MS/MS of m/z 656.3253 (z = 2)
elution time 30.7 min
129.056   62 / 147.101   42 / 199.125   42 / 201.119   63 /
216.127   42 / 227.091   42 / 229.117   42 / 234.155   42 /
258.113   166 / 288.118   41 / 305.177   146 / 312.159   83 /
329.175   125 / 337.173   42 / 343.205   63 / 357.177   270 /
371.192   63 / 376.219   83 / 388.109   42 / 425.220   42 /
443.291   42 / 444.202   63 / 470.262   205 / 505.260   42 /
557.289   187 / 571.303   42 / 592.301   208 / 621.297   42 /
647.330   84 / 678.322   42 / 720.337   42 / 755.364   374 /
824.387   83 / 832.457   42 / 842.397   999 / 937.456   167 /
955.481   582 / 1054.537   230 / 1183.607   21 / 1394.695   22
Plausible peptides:
1) GAEVLSYSEAASK	99%
Mods: none | Calculated monoisotopic mass: 1310.6354 Da | Precursor error: +0.5 ppm | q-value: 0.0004 | Observed mass: 1310.636 Da | Residues whose order the peaks leave open: G1-A2, A11-K13
Peak labels:
216.13 y2-H2O
229.12 int EV
258.11 b3
288.12 int SEA
305.18 y3
357.18 b4
376.22 y4
470.26 b5
505.26 y5
557.29 b6
592.30 y6
647.33 p-H2O^2+
720.34 b7
755.36 y7
824.39 y8-H2O
842.40 y8
937.46 y9-H2O
955.48 y9
1054.54 y10
1183.61 y11

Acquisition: The protein sample was treated with trypsin for digestion.